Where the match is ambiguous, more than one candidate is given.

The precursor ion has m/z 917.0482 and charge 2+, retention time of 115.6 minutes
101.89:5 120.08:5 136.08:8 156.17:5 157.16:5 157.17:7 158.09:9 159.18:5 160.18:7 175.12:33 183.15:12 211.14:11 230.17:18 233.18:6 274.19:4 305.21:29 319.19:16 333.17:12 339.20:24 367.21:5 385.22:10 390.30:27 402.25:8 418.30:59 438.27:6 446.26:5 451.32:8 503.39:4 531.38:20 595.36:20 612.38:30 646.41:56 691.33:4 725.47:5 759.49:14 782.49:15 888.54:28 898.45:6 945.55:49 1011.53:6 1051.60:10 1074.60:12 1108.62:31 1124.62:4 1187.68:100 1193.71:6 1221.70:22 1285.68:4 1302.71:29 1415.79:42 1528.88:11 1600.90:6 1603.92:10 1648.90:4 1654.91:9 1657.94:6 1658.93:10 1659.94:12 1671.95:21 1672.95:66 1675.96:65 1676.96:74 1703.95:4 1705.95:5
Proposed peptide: (tmtpro)-LLDLEYGLPIQVR [99%]
Precursor error: +4.7 ppm | Share of listed intensity explained: 63% | Bonds covered: 11 of 12 | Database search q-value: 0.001 | Source protein: Pre-mRNA-splicing factor RBM22 (RBM22, Q9NW64) | Taxon: Homo sapiens | Precursor neutral mass: 1832.082 Da
Fragment matches: 175.12 (y1+) | 274.19 (y2+) | 402.25 (y3+) | 612.38 (y5+) | 725.47 (y6+) | 782.49 (y7+) | 945.55 (y8+) | 1074.60 (y9+) | 1187.68 (y10+) | 1302.71 (y11+) | 1415.79 (y12+) | 418.30 (b1+) | 531.38 (b2+) | 646.41 (b3+) | 759.49 (b4+) | 888.54 (b5+) | 1051.60 (b6+) | 1108.62 (b7+) | 1221.70 (b8+) | 158.09 (y1-NH3+) | 385.22 (y3-NH3+) | 595.36 (y5-NH3+) | 1285.68 (y11-NH3+) | 390.30 (a1+) | 503.39 (a2+) | 1193.71 (a8+) | 183.15 (int(LP-CO)) | 211.14 (int(LP)) | 339.20 (int(PIQ)) | 438.27 (int(PIQV)) | 136.08 (imm Y) | 305.21 (tag ion)

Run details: Experimental condition: organism: Homo sapiens; influenza A virus; strain: A549; material: cells; fraction: F14. Protein cleavage by trypsin. These are HCD spectra.